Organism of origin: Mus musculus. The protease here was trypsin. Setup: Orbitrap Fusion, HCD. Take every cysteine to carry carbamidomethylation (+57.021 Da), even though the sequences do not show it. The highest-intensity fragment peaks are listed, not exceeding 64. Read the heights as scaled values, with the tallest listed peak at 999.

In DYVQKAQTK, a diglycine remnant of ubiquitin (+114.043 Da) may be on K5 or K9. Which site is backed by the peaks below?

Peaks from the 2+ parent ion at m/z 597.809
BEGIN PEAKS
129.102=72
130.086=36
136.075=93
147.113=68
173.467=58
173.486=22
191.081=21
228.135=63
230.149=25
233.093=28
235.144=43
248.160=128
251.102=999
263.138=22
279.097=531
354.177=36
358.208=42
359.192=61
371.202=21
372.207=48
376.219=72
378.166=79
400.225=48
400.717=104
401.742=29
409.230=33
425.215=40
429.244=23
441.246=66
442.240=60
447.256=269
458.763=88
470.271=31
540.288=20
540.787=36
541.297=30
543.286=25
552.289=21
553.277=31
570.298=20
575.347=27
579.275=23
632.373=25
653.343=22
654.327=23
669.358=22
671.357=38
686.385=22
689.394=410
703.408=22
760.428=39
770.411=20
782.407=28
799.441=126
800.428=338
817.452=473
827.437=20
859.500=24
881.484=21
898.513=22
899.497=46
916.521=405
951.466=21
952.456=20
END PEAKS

K5 accounts for y2 at 248.160, y3 at 376.219 and y4 at 447.256, which K9 cannot do. Site: K5. Peptide: DYVQK(gg)AQTK.

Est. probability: 99%
Matched peaks: 147.113 is y1, 248.160 is y2, 376.219 is y3, 447.256 is y4, 689.394 is y5, 817.452 is y6, 409.230 is y6^2+, 916.521 is y7, 458.763 is y7^2+, 279.097 is b2, 378.166 is b3, 129.102 is y1-18, 130.086 is y1-17, 230.149 is y2-18, 358.208 is y3-18, 359.192 is y3-17, 429.244 is y4-18, 799.441 is y6-18, 800.428 is y6-17, 400.225 is y6-18^2+, 400.717 is y6-17^2+, 898.513 is y7-18, 899.497 is y7-17, 251.102 is a2, 228.135 is internal VQ, 235.144 is internal YV-28, 263.138 is internal YV, 371.202 is internal QK(gg), 442.240 is internal QK(gg)A, 470.271 is internal VQK(gg), 543.286 is internal K(gg)AQT, 570.298 is internal QK(gg)AQ, 136.075 is Y immonium